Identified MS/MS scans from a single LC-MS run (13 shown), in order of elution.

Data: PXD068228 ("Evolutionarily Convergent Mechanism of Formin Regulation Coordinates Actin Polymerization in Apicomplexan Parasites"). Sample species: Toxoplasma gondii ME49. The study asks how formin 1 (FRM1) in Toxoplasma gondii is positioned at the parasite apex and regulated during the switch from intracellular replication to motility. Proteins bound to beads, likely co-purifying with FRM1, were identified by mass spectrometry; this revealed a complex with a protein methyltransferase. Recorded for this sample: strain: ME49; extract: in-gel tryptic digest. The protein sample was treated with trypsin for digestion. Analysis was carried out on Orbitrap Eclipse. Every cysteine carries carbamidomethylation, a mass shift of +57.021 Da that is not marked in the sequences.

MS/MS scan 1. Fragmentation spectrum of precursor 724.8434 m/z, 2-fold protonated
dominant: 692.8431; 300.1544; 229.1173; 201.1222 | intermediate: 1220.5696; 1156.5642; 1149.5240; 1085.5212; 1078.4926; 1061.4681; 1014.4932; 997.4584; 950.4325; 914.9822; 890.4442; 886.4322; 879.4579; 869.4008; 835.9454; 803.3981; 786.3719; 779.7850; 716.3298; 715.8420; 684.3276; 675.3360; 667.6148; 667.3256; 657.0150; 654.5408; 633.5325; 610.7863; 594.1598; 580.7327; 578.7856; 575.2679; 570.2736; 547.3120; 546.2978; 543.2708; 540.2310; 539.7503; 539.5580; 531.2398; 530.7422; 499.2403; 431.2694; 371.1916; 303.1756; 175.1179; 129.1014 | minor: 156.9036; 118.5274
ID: DLAAQM[Oxidation]QEDKQR (0.99)
Monoisotopic mass: 1447.6725 Da
Error: -0.2 ppm
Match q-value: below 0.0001
Protein: Formin FRM1 (FRM1, S8F5G6)
Location: 964-975
Order not shown by the fragments: none
Annotation:
y1	175.1179
a2	201.1222
b2	229.1173
b3	300.1544
y2	303.1756
b4	371.1916
y3	431.2694
y8-18^2+	530.7422
y8-17^2+	531.2398
y8^2+	539.7503
y9-64^2+	543.2708
y4	546.2978
y9^2+	575.2679
y10-64^2+	578.7856
y10^2+	610.7863
y11^2+	667.3256
y5	675.3360
p-64^2+	692.8431
p-18^2+	715.8420
p-17^2+	716.3298
y6-17	786.3719
y6	803.3981
y7-64	886.4322
y7	950.4325
y8-64	1014.4932
y8-17	1061.4681
y8	1078.4926
y9	1149.5240
y10-64	1156.5642
y10	1220.5696

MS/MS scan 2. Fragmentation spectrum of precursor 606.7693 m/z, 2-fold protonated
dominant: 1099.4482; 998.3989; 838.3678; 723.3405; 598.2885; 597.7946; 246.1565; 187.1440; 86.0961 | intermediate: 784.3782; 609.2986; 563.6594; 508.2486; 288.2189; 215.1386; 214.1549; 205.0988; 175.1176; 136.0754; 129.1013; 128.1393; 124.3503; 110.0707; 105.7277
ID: ITCDNTFDAR (0.99)
Monoisotopic mass: 1211.5241 Da
Error: -0.0 ppm
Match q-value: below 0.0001
Protein: Vacuolar atp synthase subunit e, putative (TGME49_305290, S8EVC9)
Location: 315-324
Order not shown by the fragments: F7-D8
Annotation:
imm. L/I	86.0961
y1	175.1176
a2	187.1440
b2	215.1386
y2	246.1565
y4	508.2486
y5	609.2986
y6	723.3405
y7	838.3678
y8	998.3989
y9	1099.4482

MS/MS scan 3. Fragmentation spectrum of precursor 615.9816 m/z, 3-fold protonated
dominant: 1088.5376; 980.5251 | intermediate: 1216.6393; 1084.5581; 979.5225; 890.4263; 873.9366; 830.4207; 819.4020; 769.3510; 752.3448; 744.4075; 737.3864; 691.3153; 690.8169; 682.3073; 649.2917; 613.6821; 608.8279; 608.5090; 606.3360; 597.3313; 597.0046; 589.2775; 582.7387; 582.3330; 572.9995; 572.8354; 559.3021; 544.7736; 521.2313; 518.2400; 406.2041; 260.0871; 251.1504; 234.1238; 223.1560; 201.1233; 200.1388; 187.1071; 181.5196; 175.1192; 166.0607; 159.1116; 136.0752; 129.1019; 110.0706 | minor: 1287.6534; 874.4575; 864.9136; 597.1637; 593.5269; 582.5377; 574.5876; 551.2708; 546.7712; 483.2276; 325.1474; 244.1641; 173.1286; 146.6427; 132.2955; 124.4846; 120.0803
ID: VSGDSLAKPTAGLQDSSGR (0.99)
Monoisotopic mass: 1844.9228 Da
Error: +0.1 ppm
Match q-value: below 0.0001
Protein: Uncharacterized protein (TGME49_229790, S8F059)
Location: 133-151
Order not shown by the fragments: G3-D4, S5-L6, P9-T10, S16-G18
Annotation:
a2	159.1116
y1	175.1192
b2	187.1071
int SGD	260.0871
y6^2+	325.1474
y4	406.2041
y5	521.2313
y11^2+	544.7736
y12^2+	608.8279
y6	649.2917
y15^2+	744.4075
y8	819.4020
y17^2+	830.4207
y18-18^2+	864.9136
y18^2+	873.9366
y9	890.4263
b12	1084.5581
y11	1088.5376
y12	1216.6393
y13	1287.6534

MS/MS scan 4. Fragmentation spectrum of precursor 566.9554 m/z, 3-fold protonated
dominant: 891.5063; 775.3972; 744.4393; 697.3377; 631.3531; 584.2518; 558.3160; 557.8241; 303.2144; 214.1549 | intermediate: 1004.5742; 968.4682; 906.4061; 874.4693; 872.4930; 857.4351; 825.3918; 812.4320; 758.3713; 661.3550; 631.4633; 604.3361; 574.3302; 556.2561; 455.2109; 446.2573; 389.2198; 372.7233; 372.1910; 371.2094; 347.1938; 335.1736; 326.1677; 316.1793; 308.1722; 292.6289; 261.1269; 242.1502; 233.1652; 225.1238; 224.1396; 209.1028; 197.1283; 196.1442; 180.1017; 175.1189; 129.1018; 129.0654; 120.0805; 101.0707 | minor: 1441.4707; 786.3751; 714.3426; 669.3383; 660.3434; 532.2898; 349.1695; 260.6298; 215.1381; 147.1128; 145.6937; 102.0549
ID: AHVM[Oxidation]EIQVNGGSIAEK (0.99)
Monoisotopic mass: 1697.8407 Da
Error: +2.2 ppm
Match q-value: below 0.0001
Protein: Ribosomal protein RPL3 (RPL3, A0A125YQV2)
Location: 175-190
Order not shown by the fragments: A1-H2, G11-I13, A14-E15
Annotation:
imm. Q	101.0707
imm. E	102.0549
y1-18	129.1018
y1	147.1128
b2	209.1028
b5^2+	292.6289
b3	308.1722
y3	347.1938
b6^2+	349.1695
b4	455.2109
a5	556.2561
y11^2+	558.3160
b5	584.2518
y6	604.3361
y7	661.3550
a6	669.3383
b6	697.3377
y8-17	758.3713
y8	775.3972
b7	825.3918
y9-17	857.4351
y9	874.4693

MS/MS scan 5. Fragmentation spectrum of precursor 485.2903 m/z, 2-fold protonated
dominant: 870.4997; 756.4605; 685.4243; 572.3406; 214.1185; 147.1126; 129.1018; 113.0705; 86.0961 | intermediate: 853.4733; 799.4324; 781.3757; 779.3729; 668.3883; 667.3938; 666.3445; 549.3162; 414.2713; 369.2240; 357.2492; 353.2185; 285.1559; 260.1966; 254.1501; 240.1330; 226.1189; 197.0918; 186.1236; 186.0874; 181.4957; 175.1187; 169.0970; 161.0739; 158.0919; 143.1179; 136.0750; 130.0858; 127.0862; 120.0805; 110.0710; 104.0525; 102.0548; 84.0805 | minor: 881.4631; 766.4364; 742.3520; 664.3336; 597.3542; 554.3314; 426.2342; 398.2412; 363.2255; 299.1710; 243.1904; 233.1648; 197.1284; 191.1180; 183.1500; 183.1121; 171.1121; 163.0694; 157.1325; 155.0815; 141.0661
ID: VNAISAGPLK (0.99)
Monoisotopic mass: 968.5655 Da
Error: +0.6 ppm
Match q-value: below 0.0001
Protein: Enoyl-acyl carrier reductase ENR (ENR, A0A125YZR0)
Location: 321-330
Order not shown by the fragments: S5-A6
Annotation:
imm. K-17	84.0805
imm. L/I	86.0961
int GP-28	127.0862
y1-18	129.1018
y1-17	130.0858
y1	147.1126
int GP	155.0815
int NA-28	158.0919
int NA	186.0874
a2	186.1236
b2-17	197.0918
b2	214.1185
int AGP	226.1189
y2	260.1966
b3	285.1559
int NAI	299.1710
y3	357.2492
b4	398.2412
y4	414.2713
y6-18	554.3314
y6	572.3406
y7	685.4243
y8	756.4605
y9-17	853.4733
y9	870.4997

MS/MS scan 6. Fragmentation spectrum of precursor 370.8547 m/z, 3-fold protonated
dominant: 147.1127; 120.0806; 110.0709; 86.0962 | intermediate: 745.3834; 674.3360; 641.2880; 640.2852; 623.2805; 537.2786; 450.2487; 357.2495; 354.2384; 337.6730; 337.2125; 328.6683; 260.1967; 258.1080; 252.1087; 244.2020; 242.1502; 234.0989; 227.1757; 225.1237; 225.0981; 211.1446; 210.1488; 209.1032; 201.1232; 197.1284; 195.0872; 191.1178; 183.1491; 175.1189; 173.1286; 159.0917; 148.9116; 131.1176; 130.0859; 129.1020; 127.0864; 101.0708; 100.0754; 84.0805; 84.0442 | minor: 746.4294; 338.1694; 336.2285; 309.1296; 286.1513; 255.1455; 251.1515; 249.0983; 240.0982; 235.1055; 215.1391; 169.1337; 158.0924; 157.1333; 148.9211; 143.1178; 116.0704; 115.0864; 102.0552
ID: AFFAHSFQR (0.99)
Monoisotopic mass: 1109.5407 Da
Error: +1.4 ppm
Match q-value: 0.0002
Protein: Folate-binding protein YgfZ protein (TGME49_267560, S8EYW2)
Location: 1381-1389
Order not shown by the fragments: A1-F3, F7-Q8
Annotation:
imm. Q-17	84.0442
imm. Q	101.0708
imm. H	110.0709
imm. F	120.0806
y1-17	158.0924
y1	175.1189
a2	191.1178
y2-17	286.1513
y5-18^2+	328.6683
y5^2+	337.6730
y3	450.2487
y4	537.2786
y5	674.3360
y6	745.3834

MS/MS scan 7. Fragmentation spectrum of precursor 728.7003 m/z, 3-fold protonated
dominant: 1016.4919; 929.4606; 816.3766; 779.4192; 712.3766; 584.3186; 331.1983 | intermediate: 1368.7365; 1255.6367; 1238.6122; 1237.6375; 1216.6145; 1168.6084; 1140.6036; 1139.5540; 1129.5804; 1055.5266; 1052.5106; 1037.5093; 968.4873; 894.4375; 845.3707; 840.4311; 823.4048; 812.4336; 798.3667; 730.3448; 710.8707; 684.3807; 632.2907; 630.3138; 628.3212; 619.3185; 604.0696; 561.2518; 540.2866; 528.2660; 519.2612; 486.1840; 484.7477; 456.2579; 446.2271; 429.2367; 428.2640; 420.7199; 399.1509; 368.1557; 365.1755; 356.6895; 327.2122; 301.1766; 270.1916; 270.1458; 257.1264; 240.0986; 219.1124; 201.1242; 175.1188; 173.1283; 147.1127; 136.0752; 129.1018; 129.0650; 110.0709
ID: RLGEQQQQSLSISPADDPSK (0.99)
Monoisotopic mass: 2183.0818 Da
Error: -1.3 ppm
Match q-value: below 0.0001
Protein: Vacuolar transporter chaperone complex subunit 2 (vtc2, A0A125YS36)
Location: 316-335
Order not shown by the fragments: R1-L2, P18-S19
Annotation:
y1-18	129.1018
y1	147.1127
int SL-28	173.1283
int SL	201.1242
int QQ	257.1264
b2	270.1916
b3	327.2122
y3	331.1983
b6^2+	356.6895
y7^2+	365.1755
int PADD	399.1509
b7^2+	420.7199
a4	428.2640
y4	446.2271
b4	456.2579
b8^2+	484.7477
b9-18^2+	519.2612
b9^2+	528.2660
y5	561.2518
b5	584.3186
b11-18^2+	619.3185
b11^2+	628.3212
y6	632.2907
a6	684.3807
b6	712.3766
y8-18	798.3667
b15^2+	812.4336
y8	816.3766
b7-17	823.4048
b7	840.4311
y9	929.4606
b8	968.4873
y10	1016.4919
b9-18	1037.5093
b9	1055.5266
y11	1129.5804
b10	1168.6084
y12	1216.6145
b11-18	1237.6375
b11-17	1238.6122
b11	1255.6367
b12	1368.7365
Apparently also in the isolation window: FAVSGTDPAALHDR (2+, m/z 728.86): y1 175.1188, b2 219.1124, y4 540.2866, y7 779.4192, y10 1052.5106, y11 1139.5540

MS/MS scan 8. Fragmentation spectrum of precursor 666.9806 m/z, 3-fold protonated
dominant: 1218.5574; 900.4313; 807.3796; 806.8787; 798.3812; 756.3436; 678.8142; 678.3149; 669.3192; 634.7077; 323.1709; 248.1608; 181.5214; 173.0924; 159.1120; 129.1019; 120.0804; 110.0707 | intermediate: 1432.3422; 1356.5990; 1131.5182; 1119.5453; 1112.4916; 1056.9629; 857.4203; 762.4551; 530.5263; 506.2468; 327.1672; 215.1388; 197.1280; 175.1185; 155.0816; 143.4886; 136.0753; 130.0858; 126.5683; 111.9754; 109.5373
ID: EASVSAVHSDFISYEETK (0.90)
Monoisotopic mass: 1997.9218 Da
Error: -0.9 ppm
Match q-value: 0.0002
Protein: Uncharacterized protein (TGME49_232560, S8GK29)
Location: 113-130
Order not shown by the fragments: E1-V4, S5-V7, D10-I12, T17-K18
Annotation:
imm. H	110.0707
imm. F	120.0804
y1-18	129.1019
y1-17	130.0858
imm. Y	136.0753
a2	173.0924
y2	248.1608
y4	506.2468
y5	669.3192
y11^2+	678.3149
y11^2+ isotope	678.8142
y6	756.3436
y14^2+	806.8787
y14^2+ isotope	807.3796
b11-18	1112.4916
y9	1131.5182
y10	1218.5574

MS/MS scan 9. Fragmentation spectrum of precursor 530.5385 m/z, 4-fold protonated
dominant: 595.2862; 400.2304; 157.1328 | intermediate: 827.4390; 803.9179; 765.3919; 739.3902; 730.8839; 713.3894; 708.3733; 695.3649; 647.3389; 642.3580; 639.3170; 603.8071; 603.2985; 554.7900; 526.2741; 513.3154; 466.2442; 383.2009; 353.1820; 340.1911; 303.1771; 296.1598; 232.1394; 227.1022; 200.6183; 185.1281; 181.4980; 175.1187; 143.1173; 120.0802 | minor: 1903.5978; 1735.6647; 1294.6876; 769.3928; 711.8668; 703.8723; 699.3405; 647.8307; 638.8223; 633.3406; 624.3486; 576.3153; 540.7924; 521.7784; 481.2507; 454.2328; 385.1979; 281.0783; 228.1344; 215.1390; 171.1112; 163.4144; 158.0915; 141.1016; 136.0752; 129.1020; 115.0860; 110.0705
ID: AIGAFHLKDPELNAELPAGR (0.90)
Monoisotopic mass: 2118.1222 Da
Error: +1.3 ppm
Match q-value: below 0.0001
Protein: Protein phosphatase 2C domain-containing protein (TGME49_275840, S8FDW9)
Location: 531-550
Order not shown by the fragments: A1-I2, G3-L12
Annotation:
imm. H	110.0705
imm. F	120.0802
int IG-28	143.1173
a2	157.1328
y1-17	158.0915
int IG	171.1112
y1	175.1187
b2	185.1281
y4^2+	200.6183
int PE	227.1022
int LN	228.1344
y2	232.1394
y3	303.1771
y4-17	383.2009
y4	400.2304
y5	513.3154
p-17^4+	526.2741
y6-18	624.3486
y6	642.3580
b13-17^2+	695.3649
b13^2+	703.8723
y7	713.3894
b14-17^2+	730.8839
b14^2+	739.3902
b15^2+	803.9179
y8	827.4390

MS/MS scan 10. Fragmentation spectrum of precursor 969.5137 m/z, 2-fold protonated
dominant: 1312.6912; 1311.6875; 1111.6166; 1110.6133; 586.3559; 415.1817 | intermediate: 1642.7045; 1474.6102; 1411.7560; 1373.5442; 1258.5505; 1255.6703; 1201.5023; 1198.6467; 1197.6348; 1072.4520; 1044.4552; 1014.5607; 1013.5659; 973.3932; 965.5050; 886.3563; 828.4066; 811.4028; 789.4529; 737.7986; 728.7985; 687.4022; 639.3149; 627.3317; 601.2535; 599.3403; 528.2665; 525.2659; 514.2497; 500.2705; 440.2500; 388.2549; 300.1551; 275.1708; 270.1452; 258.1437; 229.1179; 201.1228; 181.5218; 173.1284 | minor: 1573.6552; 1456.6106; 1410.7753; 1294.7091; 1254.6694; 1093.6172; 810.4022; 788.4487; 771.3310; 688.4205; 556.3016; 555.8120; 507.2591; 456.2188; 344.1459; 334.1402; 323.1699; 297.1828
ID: DLADLVGGSPPQTTPTIQK (0.99)
Monoisotopic mass: 1937.0106 Da
Error: +1.2 ppm
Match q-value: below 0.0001
Protein: non-specific serine/threonine protein kinase (ROP37, A0A125YK14)
Location: 324-342
Order not shown by the fragments: D1-L2, P11-Q12, P15-T16, Q18-K19
Annotation:
a2	201.1228
b2	229.1179
y2-17	258.1437
y2	275.1708
b3	300.1551
int PPQ	323.1699
y3	388.2549
b4	415.1817
int PTIQ	440.2500
a5	500.2705
int PPQTT	525.2659
b5	528.2665
y10^2+	555.8120
y5	586.3559
a6	599.3403
b6	627.3317
y6	687.4022
y7	788.4487
b9-18	810.4022
b9	828.4066
y9	1013.5659
y9 isotope	1014.5607
y10	1110.6133
y11	1197.6348
y12	1254.6694
y13	1311.6875
Apparently also in the isolation window: RPSDAEDDSVEGDTVSLF (2+, m/z 969.93): b4 456.2188, b7 771.3310, b8 886.3563, b10 1072.4520, b11 1201.5023, b13 1373.5442, b15 1573.6552

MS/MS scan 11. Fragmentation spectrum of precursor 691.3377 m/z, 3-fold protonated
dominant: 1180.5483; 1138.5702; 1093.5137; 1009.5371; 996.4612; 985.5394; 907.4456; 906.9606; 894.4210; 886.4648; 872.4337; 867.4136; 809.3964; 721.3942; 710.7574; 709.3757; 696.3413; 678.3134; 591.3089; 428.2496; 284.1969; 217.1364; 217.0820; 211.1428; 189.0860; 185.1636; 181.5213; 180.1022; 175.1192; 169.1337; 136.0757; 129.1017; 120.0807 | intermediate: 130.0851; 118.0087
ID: KM[Oxidation]LGSYPVSPEFEMVWR (0.90)
Monoisotopic mass: 2070.9907 Da
Error: +0.3 ppm
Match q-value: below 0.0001
Protein: Uncharacterized protein (TGME49_227910, A0A125YW21)
Location: 34-50
Order not shown by the fragments: K1-Y6, P7-V8, F12-E13, M14-W16
Annotation:
imm. F	120.0807
imm. Y	136.0757
y1	175.1192
y4	591.3089
b6	696.3413
y6	867.4136
y7	996.4612
y8	1093.5137
y9	1180.5483

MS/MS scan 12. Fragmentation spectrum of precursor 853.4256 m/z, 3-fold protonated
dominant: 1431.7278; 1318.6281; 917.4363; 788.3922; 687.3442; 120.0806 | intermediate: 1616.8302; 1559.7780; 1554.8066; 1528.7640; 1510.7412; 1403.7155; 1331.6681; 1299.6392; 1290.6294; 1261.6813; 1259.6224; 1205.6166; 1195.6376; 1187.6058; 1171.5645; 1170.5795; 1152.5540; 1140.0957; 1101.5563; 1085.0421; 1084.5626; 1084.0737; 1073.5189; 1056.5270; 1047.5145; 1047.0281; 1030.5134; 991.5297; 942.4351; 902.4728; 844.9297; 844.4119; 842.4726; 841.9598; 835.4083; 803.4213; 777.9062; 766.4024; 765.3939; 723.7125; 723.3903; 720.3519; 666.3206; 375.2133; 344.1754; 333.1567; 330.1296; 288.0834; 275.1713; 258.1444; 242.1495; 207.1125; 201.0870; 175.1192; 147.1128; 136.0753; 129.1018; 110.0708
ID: FSAEDALAHPFIASALETPGAASER (0.90)
Monoisotopic mass: 2557.2449 Da
Error: +3.9 ppm
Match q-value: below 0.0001
Protein: CMGC kinase, putative (TGME49_250850, S8ESC4)
Location: 2229-2253
Order not shown by the fragments: F1-H9, P10-I12, A13-S14, P19-E24
Annotation:
imm. H	110.0708
imm. F	120.0806
y1	175.1192
a2	207.1125
y7^2+	344.1754
y7	687.3442
b14-18^2+	720.3519
y8	788.3922
y9	917.4363
b9	942.4351
y10	1030.5134
y11	1101.5563
y12-18	1170.5795
y12-17	1171.5645
y13	1259.6224
b12	1299.6392
b15-18	1510.7412
y16	1616.8302

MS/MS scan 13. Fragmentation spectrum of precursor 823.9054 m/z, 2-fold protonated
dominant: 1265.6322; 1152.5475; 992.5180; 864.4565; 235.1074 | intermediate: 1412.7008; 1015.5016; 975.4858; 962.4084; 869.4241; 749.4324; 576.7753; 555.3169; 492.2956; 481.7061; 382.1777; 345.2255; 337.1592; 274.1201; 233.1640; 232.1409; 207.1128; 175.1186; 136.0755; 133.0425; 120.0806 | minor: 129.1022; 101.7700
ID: SFFLCQDGSLFLGR (0.99)
Monoisotopic mass: 1645.7923 Da
Error: +2.4 ppm
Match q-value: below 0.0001
Protein: Polo kinase (TGME49_252500, S8F7N5)
Location: 528-541
Order not shown by the fragments: S1-F2, G8-L10
Annotation:
imm. F	120.0806
imm. C(cam)	133.0425
y1	175.1186
a2	207.1128
y2	232.1409
b2	235.1074
int LC	274.1201
y3	345.2255
b3	382.1777
y4	492.2956
y10^2+	576.7753
y7	749.4324
y8	864.4565
y9-17	975.4858
y9	992.5180
y10	1152.5475
y11	1265.6322
y12	1412.7008